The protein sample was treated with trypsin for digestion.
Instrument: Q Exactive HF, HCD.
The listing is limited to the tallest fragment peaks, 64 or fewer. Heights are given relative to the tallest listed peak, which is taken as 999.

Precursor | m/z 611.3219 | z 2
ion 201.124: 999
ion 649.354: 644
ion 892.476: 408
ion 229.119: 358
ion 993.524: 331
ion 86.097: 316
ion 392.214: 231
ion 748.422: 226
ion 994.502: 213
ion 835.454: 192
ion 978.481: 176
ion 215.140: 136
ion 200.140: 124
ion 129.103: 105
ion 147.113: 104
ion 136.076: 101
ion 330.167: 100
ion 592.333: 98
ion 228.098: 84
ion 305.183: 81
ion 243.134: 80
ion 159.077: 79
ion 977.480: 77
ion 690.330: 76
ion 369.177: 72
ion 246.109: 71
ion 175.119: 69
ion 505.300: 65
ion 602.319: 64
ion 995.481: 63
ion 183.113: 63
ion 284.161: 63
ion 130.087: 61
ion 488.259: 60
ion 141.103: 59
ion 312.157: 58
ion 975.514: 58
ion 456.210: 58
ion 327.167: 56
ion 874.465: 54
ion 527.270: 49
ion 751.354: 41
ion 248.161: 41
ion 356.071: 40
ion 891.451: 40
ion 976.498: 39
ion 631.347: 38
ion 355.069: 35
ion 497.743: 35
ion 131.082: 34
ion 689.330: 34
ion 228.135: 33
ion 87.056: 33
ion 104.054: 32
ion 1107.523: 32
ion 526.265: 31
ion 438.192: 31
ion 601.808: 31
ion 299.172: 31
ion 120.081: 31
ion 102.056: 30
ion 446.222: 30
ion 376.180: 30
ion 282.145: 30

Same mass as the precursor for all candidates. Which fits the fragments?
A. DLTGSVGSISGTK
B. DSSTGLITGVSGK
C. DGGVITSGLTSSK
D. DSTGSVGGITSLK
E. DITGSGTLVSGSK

A; DLTGSVGSISGTK.

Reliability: very strong, 99%
Assigned peaks: 86.097 (imm(L/I)), 129.103 (y1-H2O+), 130.087 (y1-NH3+), 131.082 (int. TG-CO), 147.113 (y1+), 159.077 (int. TG), 201.124 (a2+), 215.140 (int. LT), 228.098 (int. TGS-H2O), 229.119 (b2+), 246.109 (int. TGS), 248.161 (y2+), 305.183 (y3+), 312.157 (b3-H2O+), 330.167 (b3+), 369.177 (b4-H2O+), 392.214 (y4+), 456.210 (b5-H2O+), 488.259 (y11-H2O++), 505.300 (y5+), 592.333 (y6+), 602.319 (prec-H2O++), 631.347 (y7-H2O+), 649.354 (y7+), 748.422 (y8+), 835.454 (y9+), 874.465 (y10-H2O+), 892.476 (y10+), 975.514 (y11-H2O+), 976.498 (y11-NH3+), 993.524 (y11+)